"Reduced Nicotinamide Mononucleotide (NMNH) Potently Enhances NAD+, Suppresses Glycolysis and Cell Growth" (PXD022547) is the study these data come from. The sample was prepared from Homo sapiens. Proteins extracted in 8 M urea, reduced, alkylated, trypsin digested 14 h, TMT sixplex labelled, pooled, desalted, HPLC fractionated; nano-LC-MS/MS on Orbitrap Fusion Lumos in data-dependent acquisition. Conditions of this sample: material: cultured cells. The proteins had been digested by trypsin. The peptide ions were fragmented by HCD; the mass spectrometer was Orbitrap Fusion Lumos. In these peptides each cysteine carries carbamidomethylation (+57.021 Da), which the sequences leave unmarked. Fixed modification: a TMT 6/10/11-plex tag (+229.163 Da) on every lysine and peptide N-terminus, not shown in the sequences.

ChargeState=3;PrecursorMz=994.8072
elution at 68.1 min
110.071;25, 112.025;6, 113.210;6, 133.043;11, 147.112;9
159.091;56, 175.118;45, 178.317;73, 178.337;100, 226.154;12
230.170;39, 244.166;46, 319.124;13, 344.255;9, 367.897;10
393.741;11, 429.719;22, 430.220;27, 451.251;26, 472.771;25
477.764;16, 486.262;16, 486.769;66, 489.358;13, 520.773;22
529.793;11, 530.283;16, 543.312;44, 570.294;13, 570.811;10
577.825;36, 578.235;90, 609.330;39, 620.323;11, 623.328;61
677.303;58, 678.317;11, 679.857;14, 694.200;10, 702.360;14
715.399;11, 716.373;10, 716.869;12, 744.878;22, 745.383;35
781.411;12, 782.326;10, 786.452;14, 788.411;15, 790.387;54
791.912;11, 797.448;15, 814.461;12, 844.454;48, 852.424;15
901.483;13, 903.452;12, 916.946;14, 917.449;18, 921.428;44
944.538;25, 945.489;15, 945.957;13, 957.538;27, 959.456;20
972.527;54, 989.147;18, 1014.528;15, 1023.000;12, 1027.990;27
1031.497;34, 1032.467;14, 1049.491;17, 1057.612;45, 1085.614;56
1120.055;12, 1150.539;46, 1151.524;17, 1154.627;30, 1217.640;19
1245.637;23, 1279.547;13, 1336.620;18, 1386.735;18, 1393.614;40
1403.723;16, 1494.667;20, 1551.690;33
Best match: REEAVSALCWGTGGETQMLVGCADR (prob. 0.99)
Formula: C120[13C]4H201N36[15N]O42S3 | Calculated mass: 2981.3997 Da | Backbone bonds with an ion: 17 of 24 | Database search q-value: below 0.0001 | Protein: WD repeat-containing protein 74 (WDR74, Q6RFH5) | Organism: Homo sapiens | Order not shown by the fragments: R1-A4, G21-D24
Fragment annotation:
133.04  C(cam) immonium
159.09  W immonium
175.12  y1+
230.17  tag ion
451.25  b6++
477.76  b7-H2O++
486.77  b7++
543.31  b8++
578.24  y5+
623.33  b9++
677.30  y6+
715.40  b4+
716.37  b10++
716.87  b10++ 13C
744.88  b11++
745.38  b11++ 13C
790.39  y7+
814.46  b5+
852.42  b14++
901.48  b6+
916.95  b15++
917.45  b15++ 13C
921.43  y8+
944.54  a7+
972.53  b7+
1031.50  b17++
1032.47  y9-NH3+
1049.49  y9+
1085.61  b8+
1150.54  y10+
1245.64  b9+
1393.61  y13+
1494.67  y14+
1551.69  y15+